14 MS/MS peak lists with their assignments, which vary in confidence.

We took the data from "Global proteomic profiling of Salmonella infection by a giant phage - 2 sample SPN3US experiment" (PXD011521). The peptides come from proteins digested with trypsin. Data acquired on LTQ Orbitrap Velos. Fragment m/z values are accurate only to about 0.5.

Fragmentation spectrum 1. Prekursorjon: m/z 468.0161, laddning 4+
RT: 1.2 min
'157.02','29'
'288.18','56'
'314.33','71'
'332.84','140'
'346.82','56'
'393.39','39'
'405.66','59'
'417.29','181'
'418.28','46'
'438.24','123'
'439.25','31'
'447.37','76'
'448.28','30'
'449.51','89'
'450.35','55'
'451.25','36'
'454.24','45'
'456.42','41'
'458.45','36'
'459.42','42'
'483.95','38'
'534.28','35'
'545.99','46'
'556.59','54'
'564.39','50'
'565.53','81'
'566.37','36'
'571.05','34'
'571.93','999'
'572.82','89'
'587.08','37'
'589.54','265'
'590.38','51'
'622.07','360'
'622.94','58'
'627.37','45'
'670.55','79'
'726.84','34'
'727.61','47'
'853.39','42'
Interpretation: GVIHWVSAAHALPIEIR (prob. 99%)
Modifications: none; Molecular formula: C87H137N25O21
Identified fragments:
'157.02','29' unassigned
'288.18','56' y2+
'314.33','71' unassigned
'332.84','140' unassigned
'346.82','56' unassigned
'393.39','39' unassigned
'405.66','59' unassigned
'417.29','181' y3+
'418.28','46' y3+ 13C
'438.24','123' unassigned
'439.25','31' unassigned
'447.37','76' unassigned
'448.28','30' unassigned
'449.51','89' unassigned
'450.35','55' unassigned
'451.25','36' unassigned
'454.24','45' unassigned
'456.42','41' unassigned
'458.45','36' unassigned
'459.42','42' unassigned
'483.95','38' unassigned
'534.28','35' unassigned
'545.99','46' y10++
'556.59','54' unassigned
'564.39','50' unassigned
'565.53','81' b11++
'566.37','36' unassigned
'571.05','34' unassigned
'571.93','999' y15+++
'572.82','89' unassigned
'587.08','37' unassigned
'589.54','265' y11++
'590.38','51' unassigned
'622.07','360' b12++
'622.94','58' unassigned
'627.37','45' y5+
'670.55','79' b13++
'726.84','34' unassigned
'727.61','47' unassigned
'853.39','42' unassigned

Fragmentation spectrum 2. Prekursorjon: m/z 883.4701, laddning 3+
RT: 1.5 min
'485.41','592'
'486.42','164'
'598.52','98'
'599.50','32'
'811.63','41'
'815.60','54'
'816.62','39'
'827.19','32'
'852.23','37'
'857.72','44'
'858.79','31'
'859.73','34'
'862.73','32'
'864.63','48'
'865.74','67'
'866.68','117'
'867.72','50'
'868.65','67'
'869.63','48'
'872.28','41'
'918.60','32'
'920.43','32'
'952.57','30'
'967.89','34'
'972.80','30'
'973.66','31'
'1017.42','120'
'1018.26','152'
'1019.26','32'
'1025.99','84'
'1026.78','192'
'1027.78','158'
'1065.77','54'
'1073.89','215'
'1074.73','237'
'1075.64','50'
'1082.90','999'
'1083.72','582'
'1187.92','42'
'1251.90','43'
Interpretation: QPLHIPFAIELYDNEGNVIPLQK (prob. 90%)
Modifications: none; Molecular formula: C123H190N30O35
Identified fragments:
'485.41','592' y4+
'486.42','164' y4+ 13C
'598.52','98' y5+
'599.50','32' y5+ 13C
'811.63','41' y7+
'815.60','54' b7-H2O+
'816.62','39' unassigned
'827.19','32' unassigned
'852.23','37' unassigned
'857.72','44' unassigned
'858.79','31' unassigned
'859.73','34' unassigned
'862.73','32' unassigned
'864.63','48' unassigned
'865.74','67' unassigned
'866.68','117' unassigned
'867.72','50' unassigned
'868.65','67' y8+
'869.63','48' unassigned
'872.28','41' unassigned
'918.60','32' unassigned
'920.43','32' unassigned
'952.57','30' unassigned
'967.89','34' unassigned
'972.80','30' unassigned
'973.66','31' unassigned
'1017.42','120' unassigned
'1018.26','152' unassigned
'1019.26','32' unassigned
'1025.99','84' b18++
'1026.78','192' unassigned
'1027.78','158' unassigned
'1065.77','54' unassigned
'1073.89','215' b19-H2O++
'1074.73','237' unassigned
'1075.64','50' unassigned
'1082.90','999' b19++
'1083.72','582' unassigned
'1187.92','42' b21++
'1251.90','43' unassigned

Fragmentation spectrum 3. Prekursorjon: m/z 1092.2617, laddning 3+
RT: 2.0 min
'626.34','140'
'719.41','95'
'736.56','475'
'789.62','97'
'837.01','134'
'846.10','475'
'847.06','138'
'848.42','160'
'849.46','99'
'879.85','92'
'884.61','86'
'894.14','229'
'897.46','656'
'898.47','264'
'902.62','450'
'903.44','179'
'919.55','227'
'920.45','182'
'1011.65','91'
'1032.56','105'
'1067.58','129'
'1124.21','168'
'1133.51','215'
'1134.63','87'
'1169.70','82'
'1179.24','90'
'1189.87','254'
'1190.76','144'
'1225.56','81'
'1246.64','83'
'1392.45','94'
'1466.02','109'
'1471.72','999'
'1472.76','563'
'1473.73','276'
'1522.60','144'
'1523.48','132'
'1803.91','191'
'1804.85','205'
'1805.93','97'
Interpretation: SSQEAGIGIIHQELNLIPQLTIAENIFLGR (prob. 90%)
Modifications: none; Molecular formula: C146H240N40O45
Identified fragments:
'626.34','140' unassigned
'719.41','95' y6+
'736.56','475' y13++
'789.62','97' b15++
'837.01','134' b16-H2O++
'846.10','475' b16++
'847.06','138' unassigned
'848.42','160' y7+
'849.46','99' unassigned
'879.85','92' unassigned
'884.61','86' unassigned
'894.14','229' unassigned
'897.46','656' y16-H2O++
'898.47','264' unassigned
'902.62','450' b17++
'903.44','179' unassigned
'919.55','227' y8+
'920.45','182' unassigned
'1011.65','91' unassigned
'1032.56','105' y9+
'1067.58','129' unassigned
'1124.21','168' unassigned
'1133.51','215' y10+
'1134.63','87' y10+ 13C
'1169.70','82' b22-H2O++
'1179.24','90' unassigned
'1189.87','254' unassigned
'1190.76','144' unassigned
'1225.56','81' unassigned
'1246.64','83' y11+
'1392.45','94' b26++
'1466.02','109' b27++
'1471.72','999' y13+
'1472.76','563' y13+ 13C
'1473.73','276' unassigned
'1522.60','144' b28++
'1523.48','132' unassigned
'1803.91','191' b17+
'1804.85','205' b17+ 13C
'1805.93','97' unassigned

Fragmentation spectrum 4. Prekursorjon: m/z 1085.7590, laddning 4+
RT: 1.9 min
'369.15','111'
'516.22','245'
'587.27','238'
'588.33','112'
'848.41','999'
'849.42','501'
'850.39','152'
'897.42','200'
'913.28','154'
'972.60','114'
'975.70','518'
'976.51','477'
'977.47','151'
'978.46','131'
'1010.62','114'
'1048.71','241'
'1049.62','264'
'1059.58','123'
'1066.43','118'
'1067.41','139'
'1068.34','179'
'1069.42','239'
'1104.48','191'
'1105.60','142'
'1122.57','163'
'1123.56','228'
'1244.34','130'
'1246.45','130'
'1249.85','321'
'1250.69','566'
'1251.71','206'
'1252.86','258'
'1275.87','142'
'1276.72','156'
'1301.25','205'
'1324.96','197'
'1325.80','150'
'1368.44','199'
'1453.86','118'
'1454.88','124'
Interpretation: (pyro)-QASVFAPNVLILDQNM(ox)TPSAFFPSSYFTYQQPGVM(ox)SADR (prob. 90%)
Modifications: cyclisation to pyroglutamate on the N-terminus, oxidation on M16 and oxidation on M35; Molecular formula: C196H287N47O61S2
Identified fragments:
'369.15','111' b4+
'516.22','245' b5+
'587.27','238' b6+
'588.33','112' b6+ 13C
'848.41','999' y8+
'849.42','501' y8+ 13C
'850.39','152' unassigned
'897.42','200' b9+
'913.28','154' unassigned
'972.60','114' unassigned
'975.70','518' y17++
'976.51','477' unassigned
'977.47','151' unassigned
'978.46','131' unassigned
'1010.62','114' b10+
'1048.71','241' unassigned
'1049.62','264' unassigned
'1059.58','123' unassigned
'1066.43','118' unassigned
'1067.41','139' unassigned
'1068.34','179' unassigned
'1069.42','239' unassigned
'1104.48','191' y10+
'1105.60','142' unassigned
'1122.57','163' y19++ or b21++
'1123.56','228' b11+
'1244.34','130' unassigned
'1246.45','130' unassigned
'1249.85','321' y22++
'1250.69','566' unassigned
'1251.71','206' unassigned
'1252.86','258' unassigned
'1275.87','142' unassigned
'1276.72','156' unassigned
'1301.25','205' unassigned
'1324.96','197' unassigned
'1325.80','150' unassigned
'1368.44','199' unassigned
'1453.86','118' unassigned
'1454.88','124' unassigned

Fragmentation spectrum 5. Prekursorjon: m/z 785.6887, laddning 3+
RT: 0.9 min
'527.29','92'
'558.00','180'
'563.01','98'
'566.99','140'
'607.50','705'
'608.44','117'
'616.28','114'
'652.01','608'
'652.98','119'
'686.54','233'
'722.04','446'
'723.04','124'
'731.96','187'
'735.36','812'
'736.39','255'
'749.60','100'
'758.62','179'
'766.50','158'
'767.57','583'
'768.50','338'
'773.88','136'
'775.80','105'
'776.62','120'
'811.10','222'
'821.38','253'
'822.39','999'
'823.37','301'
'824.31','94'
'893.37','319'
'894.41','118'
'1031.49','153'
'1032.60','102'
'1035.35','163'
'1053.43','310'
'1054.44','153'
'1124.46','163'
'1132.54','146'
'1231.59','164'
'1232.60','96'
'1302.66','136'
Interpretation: YPTQSPM(ox)PLTVAC(cam)ASPEM(ox)ASGK (prob. 90%)
Modifications: oxidation on M7, carbamidomethylation on C13 and oxidation on M18; Molecular formula: C99H159N25O35S3
Identified fragments:
'527.29','92' y10++
'558.00','180' unassigned
'563.01','98' y11++
'566.99','140' unassigned
'607.50','705' b11-H2O++
'608.44','117' unassigned
'616.28','114' b11++
'652.01','608' b12++
'652.98','119' unassigned
'686.54','233' unassigned
'722.04','446' unassigned
'723.04','124' unassigned
'731.96','187' b13++
'735.36','812' y7+
'736.39','255' y7+ 13C
'749.60','100' unassigned
'758.62','179' unassigned
'766.50','158' unassigned
'767.57','583' b14++
'768.50','338' unassigned
'773.88','136' unassigned
'775.80','105' unassigned
'776.62','120' unassigned
'811.10','222' b15++
'821.38','253' b7+
'822.39','999' y8+
'823.37','301' y8+ 13C
'824.31','94' unassigned
'893.37','319' y9+
'894.41','118' y9+ 13C
'1031.49','153' b9+
'1032.60','102' b9+ 13C
'1035.35','163' y10-H2O+
'1053.43','310' y10+
'1054.44','153' y10+ 13C
'1124.46','163' y11+
'1132.54','146' b10+
'1231.59','164' b11+
'1232.60','96' b11+ 13C
'1302.66','136' b12+

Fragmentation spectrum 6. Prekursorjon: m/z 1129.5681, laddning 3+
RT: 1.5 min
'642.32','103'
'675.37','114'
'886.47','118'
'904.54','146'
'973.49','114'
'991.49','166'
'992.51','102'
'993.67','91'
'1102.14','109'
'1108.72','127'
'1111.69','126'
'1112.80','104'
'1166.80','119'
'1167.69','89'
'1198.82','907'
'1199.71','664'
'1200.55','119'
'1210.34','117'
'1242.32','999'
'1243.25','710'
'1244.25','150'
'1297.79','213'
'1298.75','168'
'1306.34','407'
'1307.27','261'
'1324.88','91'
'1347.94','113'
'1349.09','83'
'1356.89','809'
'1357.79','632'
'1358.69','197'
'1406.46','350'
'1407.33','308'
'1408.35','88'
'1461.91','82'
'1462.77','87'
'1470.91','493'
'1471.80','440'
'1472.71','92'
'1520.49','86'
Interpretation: FSLVEVTQSPSLLLQGM(ox)VGSQM(ox)PIAVSHGEGR (prob. 90%)
Modifications: oxidation on M17 and oxidation on M22; Molecular formula: C146H240N40O48S2
Identified fragments:
'642.32','103' y6+
'675.37','114' b6+
'886.47','118' b8-H2O+
'904.54','146' b8+
'973.49','114' b18++ or b9-H2O+
'991.49','166' b9+
'992.51','102' b9+ 13C
'993.67','91' unassigned
'1102.14','109' unassigned
'1108.72','127' unassigned
'1111.69','126' unassigned
'1112.80','104' unassigned
'1166.80','119' unassigned
'1167.69','89' unassigned
'1198.82','907' y23++
'1199.71','664' unassigned
'1200.55','119' unassigned
'1210.34','117' unassigned
'1242.32','999' y24++
'1243.25','710' unassigned
'1244.25','150' unassigned
'1297.79','213' y12+
'1298.75','168' y12+ 13C
'1306.34','407' y25++
'1307.27','261' unassigned
'1324.88','91' unassigned
'1347.94','113' y26-H2O++
'1349.09','83' unassigned
'1356.89','809' y26++
'1357.79','632' unassigned
'1358.69','197' unassigned
'1406.46','350' y27++
'1407.33','308' unassigned
'1408.35','88' unassigned
'1461.91','82' y28-H2O++
'1462.77','87' unassigned
'1470.91','493' y28++
'1471.80','440' unassigned
'1472.71','92' unassigned
'1520.49','86' y29++

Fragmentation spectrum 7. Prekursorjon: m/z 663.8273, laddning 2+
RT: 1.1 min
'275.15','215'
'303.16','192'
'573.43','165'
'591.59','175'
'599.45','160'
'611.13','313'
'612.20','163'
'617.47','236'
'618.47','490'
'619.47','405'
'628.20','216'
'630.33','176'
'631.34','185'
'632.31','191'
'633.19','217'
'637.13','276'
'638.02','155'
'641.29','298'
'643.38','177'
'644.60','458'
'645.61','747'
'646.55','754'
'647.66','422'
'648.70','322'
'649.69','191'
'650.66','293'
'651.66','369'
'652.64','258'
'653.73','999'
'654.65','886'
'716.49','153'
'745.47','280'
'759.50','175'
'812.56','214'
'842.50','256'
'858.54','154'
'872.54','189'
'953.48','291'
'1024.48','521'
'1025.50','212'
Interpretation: unknown

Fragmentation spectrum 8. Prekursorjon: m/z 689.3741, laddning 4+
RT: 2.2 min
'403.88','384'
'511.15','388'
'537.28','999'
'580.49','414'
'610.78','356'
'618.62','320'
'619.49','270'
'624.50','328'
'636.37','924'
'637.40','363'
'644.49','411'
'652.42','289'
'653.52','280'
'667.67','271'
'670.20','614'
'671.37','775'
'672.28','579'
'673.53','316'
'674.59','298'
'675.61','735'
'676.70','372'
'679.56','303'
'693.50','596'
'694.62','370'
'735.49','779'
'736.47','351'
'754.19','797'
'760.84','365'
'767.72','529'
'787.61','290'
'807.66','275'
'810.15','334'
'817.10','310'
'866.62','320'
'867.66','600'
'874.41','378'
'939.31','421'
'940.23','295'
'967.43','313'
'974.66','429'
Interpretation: unknown

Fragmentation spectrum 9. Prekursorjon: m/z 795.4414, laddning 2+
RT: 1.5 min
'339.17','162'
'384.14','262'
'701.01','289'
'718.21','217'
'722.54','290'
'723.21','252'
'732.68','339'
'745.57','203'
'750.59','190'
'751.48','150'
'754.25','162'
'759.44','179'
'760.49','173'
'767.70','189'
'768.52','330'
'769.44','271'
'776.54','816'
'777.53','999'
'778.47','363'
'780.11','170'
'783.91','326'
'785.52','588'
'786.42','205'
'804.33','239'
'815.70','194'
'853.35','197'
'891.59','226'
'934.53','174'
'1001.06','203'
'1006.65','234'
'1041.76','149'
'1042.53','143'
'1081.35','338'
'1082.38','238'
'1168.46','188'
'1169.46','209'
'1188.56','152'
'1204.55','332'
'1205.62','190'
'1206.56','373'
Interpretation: unidentified

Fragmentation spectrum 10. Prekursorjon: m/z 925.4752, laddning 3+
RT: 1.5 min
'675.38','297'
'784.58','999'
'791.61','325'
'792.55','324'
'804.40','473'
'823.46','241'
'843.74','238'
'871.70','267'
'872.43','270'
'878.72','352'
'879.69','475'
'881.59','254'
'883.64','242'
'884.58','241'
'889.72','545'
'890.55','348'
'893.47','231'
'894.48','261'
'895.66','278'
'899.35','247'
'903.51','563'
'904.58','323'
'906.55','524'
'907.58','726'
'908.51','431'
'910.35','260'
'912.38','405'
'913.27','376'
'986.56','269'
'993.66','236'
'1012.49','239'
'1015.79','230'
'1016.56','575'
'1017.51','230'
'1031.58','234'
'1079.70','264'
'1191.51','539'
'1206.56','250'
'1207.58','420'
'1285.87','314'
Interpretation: no reliable match

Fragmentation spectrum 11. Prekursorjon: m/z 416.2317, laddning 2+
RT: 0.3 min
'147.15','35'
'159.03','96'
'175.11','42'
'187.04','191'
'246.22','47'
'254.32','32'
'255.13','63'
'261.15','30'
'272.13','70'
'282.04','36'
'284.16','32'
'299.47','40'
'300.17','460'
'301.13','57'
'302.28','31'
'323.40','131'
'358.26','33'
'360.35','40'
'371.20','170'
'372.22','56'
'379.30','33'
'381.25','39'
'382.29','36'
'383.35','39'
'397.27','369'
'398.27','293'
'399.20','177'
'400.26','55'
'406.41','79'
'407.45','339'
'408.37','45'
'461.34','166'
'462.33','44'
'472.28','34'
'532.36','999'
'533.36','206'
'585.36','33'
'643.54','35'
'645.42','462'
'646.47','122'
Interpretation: DAIATVNK (prob. 98%)
Modifications: none; Molecular formula: C35H62N10O13
Identified fragments:
'147.15','35' y1+
'159.03','96' a2+
'175.11','42' unassigned
'187.04','191' b2+
'246.22','47' unassigned
'254.32','32' unassigned
'255.13','63' unassigned
'261.15','30' y2+
'272.13','70' a3+
'282.04','36' unassigned
'284.16','32' unassigned
'299.47','40' unassigned
'300.17','460' b3+
'301.13','57' unassigned
'302.28','31' unassigned
'323.40','131' y6++
'358.26','33' unassigned
'360.35','40' y3+
'371.20','170' b4+
'372.22','56' b4+ 13C
'379.30','33' unassigned
'381.25','39' unassigned
'382.29','36' unassigned
'383.35','39' unassigned
'397.27','369' unassigned
'398.27','293' unassigned
'399.20','177' unassigned
'400.26','55' unassigned
'406.41','79' unassigned
'407.45','339' precursor-H2O++
'408.37','45' unassigned
'461.34','166' y4+
'462.33','44' y4+ 13C
'472.28','34' b5+
'532.36','999' y5+
'533.36','206' y5+ 13C
'585.36','33' unassigned
'643.54','35' unassigned
'645.42','462' y6+
'646.47','122' y6+ 13C

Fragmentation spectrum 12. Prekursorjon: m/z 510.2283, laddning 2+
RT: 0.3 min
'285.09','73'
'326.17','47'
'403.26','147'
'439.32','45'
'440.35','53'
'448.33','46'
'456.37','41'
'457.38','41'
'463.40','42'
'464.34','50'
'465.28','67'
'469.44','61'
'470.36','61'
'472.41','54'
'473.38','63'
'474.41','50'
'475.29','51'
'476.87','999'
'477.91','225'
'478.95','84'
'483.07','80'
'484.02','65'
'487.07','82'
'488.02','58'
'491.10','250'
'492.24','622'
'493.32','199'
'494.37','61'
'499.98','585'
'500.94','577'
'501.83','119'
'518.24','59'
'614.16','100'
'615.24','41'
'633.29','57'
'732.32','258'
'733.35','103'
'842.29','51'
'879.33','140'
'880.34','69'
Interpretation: unknown

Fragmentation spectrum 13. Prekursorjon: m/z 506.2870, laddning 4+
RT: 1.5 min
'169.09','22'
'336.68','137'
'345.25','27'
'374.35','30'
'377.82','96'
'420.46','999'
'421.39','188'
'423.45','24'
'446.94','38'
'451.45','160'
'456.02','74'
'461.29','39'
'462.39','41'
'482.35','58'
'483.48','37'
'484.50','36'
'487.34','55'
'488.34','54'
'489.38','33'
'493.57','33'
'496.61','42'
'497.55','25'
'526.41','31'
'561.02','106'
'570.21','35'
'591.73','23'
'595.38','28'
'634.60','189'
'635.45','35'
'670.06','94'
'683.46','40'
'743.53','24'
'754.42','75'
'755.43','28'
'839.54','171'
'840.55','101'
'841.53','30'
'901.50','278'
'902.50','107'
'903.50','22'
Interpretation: unknown

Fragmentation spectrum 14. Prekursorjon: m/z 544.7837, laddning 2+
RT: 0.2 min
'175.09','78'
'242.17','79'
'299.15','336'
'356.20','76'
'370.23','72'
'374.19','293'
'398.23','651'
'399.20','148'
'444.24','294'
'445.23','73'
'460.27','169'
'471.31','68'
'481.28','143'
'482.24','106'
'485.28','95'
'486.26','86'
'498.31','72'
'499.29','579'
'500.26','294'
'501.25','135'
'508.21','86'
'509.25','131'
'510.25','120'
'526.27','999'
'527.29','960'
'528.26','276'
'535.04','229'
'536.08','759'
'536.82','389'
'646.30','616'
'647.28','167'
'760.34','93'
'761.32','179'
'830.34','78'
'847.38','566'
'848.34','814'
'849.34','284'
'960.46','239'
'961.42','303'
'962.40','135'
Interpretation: KISNGEGVER (prob. 98%)
Modifications: none; Molecular formula: C44H77N15O17
Identified fragments:
'175.09','78' y1+
'242.17','79' b2+
'299.15','336' unassigned
'356.20','76' unassigned
'370.23','72' unassigned
'374.19','293' unassigned
'398.23','651' unassigned
'399.20','148' unassigned
'444.24','294' unassigned
'445.23','73' unassigned
'460.27','169' y4+
'471.31','68' unassigned
'481.28','143' unassigned
'482.24','106' unassigned
'485.28','95' unassigned
'486.26','86' unassigned
'498.31','72' unassigned
'499.29','579' unassigned
'500.26','294' unassigned
'501.25','135' unassigned
'508.21','86' unassigned
'509.25','131' unassigned
'510.25','120' unassigned
'526.27','999' unassigned
'527.29','960' unassigned
'528.26','276' unassigned
'535.04','229' unassigned
'536.08','759' precursor-H2O++
'536.82','389' unassigned
'646.30','616' y6+
'647.28','167' y6+ 13C
'760.34','93' y7+
'761.32','179' unassigned
'830.34','78' y8-NH3+
'847.38','566' y8+
'848.34','814' unassigned
'849.34','284' unassigned
'960.46','239' y9+
'961.42','303' unassigned
'962.40','135' unassigned